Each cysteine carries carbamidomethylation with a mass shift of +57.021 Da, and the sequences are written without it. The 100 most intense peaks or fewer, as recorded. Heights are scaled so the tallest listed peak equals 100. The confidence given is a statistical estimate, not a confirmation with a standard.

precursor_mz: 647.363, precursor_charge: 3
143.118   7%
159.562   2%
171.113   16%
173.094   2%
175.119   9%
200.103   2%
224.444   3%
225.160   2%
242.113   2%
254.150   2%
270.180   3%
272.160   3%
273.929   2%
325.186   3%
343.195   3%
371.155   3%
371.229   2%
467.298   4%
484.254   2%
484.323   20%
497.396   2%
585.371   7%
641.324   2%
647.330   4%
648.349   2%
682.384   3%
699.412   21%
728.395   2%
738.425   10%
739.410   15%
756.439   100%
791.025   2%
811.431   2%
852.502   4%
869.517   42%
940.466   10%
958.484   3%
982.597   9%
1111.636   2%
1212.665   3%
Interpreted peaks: 143.12: a(2), 171.11: b(2), 175.12: y(1), 200.10: int. AQ, 254.15: int. AVT-H2O, 270.18: b(3), 272.16: int. AVT, 343.20: int. AVTA, 371.23: b(4), 467.30: y(4)-NH3, 484.32: y(4), 585.37: y(5), 682.38: y(6)-NH3, 699.41: y(6), 728.40: b(8), 738.43: y(7)-H2O, 739.41: y(7)-NH3, 756.44: y(7), 811.43: b(9)-H2O, 852.50: y(8)-NH3, 869.52: y(8), 940.47: b(10)-H2O, 958.48: b(10), 982.60: y(9), 1111.64: y(10)
Matches:
1. VAVTAQSATELIGNTPLVR (confidence 99%)
Calculated monoisotopic mass: 1939.0738 Da
Bonds covered: 12 of 18
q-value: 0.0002
Species: Verticillium dahliae
Neutral mass: 1939.067 Da
Residues whose order the peaks leave open: V1-A2, A5-A8, P16-V18

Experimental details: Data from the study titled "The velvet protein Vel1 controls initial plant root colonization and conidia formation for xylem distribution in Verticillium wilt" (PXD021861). In terms of species, the sample is from Verticillium dahliae JR2. Conditions of this sample: strain: JR2; material: mycelium; medium: potato dextrose medium; time: 72 h growth; extract: GFP-Trap affinity pull-down. Proteins were digested with trypsin. Analysis was carried out on Q Exactive HF. Note that fragments of known charge are reported as if singly charged.